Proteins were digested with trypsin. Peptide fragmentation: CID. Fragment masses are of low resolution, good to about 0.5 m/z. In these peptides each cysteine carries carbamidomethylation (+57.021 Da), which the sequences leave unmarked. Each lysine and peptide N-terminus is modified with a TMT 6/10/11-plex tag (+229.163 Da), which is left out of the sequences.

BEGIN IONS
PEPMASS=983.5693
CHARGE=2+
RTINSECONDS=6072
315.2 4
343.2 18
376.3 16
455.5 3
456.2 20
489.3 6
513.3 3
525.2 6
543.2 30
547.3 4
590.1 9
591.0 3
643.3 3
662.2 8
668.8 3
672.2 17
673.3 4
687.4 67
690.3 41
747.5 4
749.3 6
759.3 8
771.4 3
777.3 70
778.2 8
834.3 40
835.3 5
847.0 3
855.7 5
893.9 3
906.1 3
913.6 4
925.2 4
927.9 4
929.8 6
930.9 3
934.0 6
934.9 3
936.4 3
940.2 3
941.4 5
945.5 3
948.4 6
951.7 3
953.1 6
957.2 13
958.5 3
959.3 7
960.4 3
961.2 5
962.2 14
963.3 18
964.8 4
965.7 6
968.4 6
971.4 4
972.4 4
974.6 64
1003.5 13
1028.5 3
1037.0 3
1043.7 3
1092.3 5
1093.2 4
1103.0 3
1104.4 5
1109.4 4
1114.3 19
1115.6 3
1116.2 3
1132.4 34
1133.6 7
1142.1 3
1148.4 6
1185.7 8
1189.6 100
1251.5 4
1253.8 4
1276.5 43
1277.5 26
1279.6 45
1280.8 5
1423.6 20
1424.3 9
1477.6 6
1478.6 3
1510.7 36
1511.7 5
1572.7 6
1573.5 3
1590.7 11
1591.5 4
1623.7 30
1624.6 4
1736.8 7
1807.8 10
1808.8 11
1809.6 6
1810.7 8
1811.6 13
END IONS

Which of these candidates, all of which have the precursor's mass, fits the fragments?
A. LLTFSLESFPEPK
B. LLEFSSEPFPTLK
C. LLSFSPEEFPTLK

Chosen: C (LLSFSPEEFPTLK). b and y ions matched in the spectrum: 8 for A, 14 for B and 23 for C.

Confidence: very strong, 99%
Identified fragments:
m/z 315.2: a1
m/z 343.2: b1
m/z 376.3: y1
m/z 456.2: b2
m/z 489.3: y2
m/z 525.2: b3-H2O
m/z 543.2: b3
m/z 590.1: y3
m/z 591.0: y3 isotope
m/z 662.2: a4
m/z 672.2: b4-H2O
m/z 673.3: b4-H2O isotope
m/z 687.4: y4
m/z 690.3: b4
m/z 749.3: a5
m/z 759.3: b5-H2O
m/z 777.3: b5
m/z 778.2: b5 isotope
m/z 834.3: y5
m/z 835.3: y5 isotope
m/z 945.5: y6-H2O
m/z 963.3: y6
m/z 974.6: precursor-H2O^2+
m/z 1003.5: b7
m/z 1132.4: b8
m/z 1133.6: b8 isotope
m/z 1189.6: y8
m/z 1276.5: y9
m/z 1277.5: y9 isotope
m/z 1279.6: b9
m/z 1280.8: b9 isotope
m/z 1423.6: y10
m/z 1477.6: b11
m/z 1478.6: b11 isotope
m/z 1510.7: y11
m/z 1511.7: y11 isotope
m/z 1572.7: b12-H2O
m/z 1573.5: b12-H2O isotope
m/z 1590.7: b12
m/z 1623.7: y12
m/z 1624.6: y12 isotope